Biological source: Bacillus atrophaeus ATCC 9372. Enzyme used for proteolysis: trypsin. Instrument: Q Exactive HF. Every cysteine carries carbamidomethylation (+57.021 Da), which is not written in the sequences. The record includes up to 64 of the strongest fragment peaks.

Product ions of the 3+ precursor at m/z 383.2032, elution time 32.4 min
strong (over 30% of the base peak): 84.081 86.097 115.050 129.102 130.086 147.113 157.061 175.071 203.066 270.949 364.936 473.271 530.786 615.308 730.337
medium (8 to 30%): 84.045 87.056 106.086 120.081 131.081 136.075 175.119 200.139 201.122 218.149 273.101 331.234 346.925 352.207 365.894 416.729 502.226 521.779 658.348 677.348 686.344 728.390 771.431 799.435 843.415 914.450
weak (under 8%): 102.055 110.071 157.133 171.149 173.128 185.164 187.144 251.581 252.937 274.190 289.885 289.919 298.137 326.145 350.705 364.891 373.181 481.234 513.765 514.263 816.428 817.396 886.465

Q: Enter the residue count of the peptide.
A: 10 residues in total.

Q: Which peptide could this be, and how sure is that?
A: SDLERTDLAK
ID confidence: high, 99%
Could also be: n/a

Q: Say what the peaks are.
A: {"84.045": "imm E-H2O", "84.081": "imm K-NH3", "86.097": "imm L/I", "102.055": "imm E", "129.102": "y1-H2O", "130.086": "y1-NH3", "147.113": "y1", "175.071": "a2", "200.139": "y2-H2O", "201.122": "y2-NH3", "203.066": "b2", "218.149": "y2", "298.137": "b3-H2O", "331.234": "y3", "352.207": "y6^2", "373.181": "internal RTD", "416.729": "y7^2", "473.271": "y8^2", "502.226": "internal ERTD", "514.263": "internal DLER", "521.779": "y9-H2O^2", "530.786": "y9^2"}

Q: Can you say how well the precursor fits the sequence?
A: The theoretical m/z is 383.2033, which gives an error of -0.3 ppm.

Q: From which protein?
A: Leucine--tRNA ligase (leuS, A0ABM5M0D6), residues 289 to 298.

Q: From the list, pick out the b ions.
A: b2.